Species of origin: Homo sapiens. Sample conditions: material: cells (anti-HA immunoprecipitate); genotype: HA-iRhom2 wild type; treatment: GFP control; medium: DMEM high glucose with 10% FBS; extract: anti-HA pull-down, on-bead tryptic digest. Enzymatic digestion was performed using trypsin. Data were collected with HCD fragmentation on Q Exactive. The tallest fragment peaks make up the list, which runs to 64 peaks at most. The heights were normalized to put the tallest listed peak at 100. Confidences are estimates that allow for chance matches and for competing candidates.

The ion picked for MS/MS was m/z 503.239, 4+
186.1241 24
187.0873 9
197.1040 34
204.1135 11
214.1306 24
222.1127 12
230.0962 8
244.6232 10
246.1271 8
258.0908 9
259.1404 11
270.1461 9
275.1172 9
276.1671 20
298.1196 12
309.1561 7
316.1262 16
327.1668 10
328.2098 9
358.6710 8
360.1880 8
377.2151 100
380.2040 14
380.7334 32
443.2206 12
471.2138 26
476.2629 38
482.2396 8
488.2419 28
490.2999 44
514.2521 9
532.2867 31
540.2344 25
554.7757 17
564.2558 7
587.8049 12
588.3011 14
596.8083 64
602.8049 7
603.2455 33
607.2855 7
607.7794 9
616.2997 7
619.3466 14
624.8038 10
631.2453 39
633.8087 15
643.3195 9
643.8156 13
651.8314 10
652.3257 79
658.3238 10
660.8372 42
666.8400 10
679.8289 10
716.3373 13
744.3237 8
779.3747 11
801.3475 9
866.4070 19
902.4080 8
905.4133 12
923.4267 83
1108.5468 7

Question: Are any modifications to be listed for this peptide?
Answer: Yes, specifically carbamidomethylation on C4, carbamidomethylation on C5, carbamidomethylation on K9 and carbamidomethylation on C12.

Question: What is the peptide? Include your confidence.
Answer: GRPC(cam)C(cam)IGTK(cam)GSC(cam)EITTR
Match probability: 90%
Next best: none close

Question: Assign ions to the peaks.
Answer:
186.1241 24 unknown
187.0873 9 unknown
197.1040 34 b(2)-NH3
204.1135 11 unknown
214.1306 24 b(2)
222.1127 12 unknown
230.0962 8 PC(cam)-CO internal
244.6232 10 unknown
246.1271 8 unknown
258.0908 9 PC(cam) internal
259.1404 11 y(2)-NH3
270.1461 9 unknown
275.1172 9 unknown
276.1671 20 y(2)
298.1196 12 unknown
309.1561 7 unknown
316.1262 16 b(5) 2+
327.1668 10 unknown
328.2098 9 unknown
358.6710 8 unknown
360.1880 8 y(3)-NH3
377.2151 100 y(3)
380.2040 14 unknown
380.7334 32 unknown
443.2206 12 a(4)
471.2138 26 b(4)
476.2629 38 unknown
482.2396 8 unknown
488.2419 28 unknown
490.2999 44 y(4)
514.2521 9 unknown
532.2867 31 unknown
540.2344 25 unknown
554.7757 17 y(9) 2+
564.2558 7 b(10)-NH3 2+
587.8049 12 unknown
588.3011 14 unknown
596.8083 64 unknown
602.8049 7 unknown
603.2455 33 unknown
607.2855 7 b(11)-H2O 2+
607.7794 9 b(11)-NH3 2+
616.2997 7 unknown
619.3466 14 y(5)
624.8038 10 y(11)-H2O 2+
631.2453 39 b(5)
633.8087 15 y(11) 2+
643.3195 9 unknown
643.8156 13 unknown
651.8314 10 unknown
652.3257 79 unknown
658.3238 10 unknown
660.8372 42 unknown
666.8400 10 unknown
679.8289 10 unknown
716.3373 13 a(6)
744.3237 8 b(6)
779.3747 11 y(6)
801.3475 9 b(7)
866.4070 19 y(7)
902.4080 8 unknown
905.4133 12 y(8)-H2O
923.4267 83 y(8)
1108.5468 7 y(9)

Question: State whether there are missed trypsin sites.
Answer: Missed cleavages: none.

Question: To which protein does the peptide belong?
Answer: Inactive rhomboid protein 2 (RHBDF2, Q6PJF5), residues 597 to 613.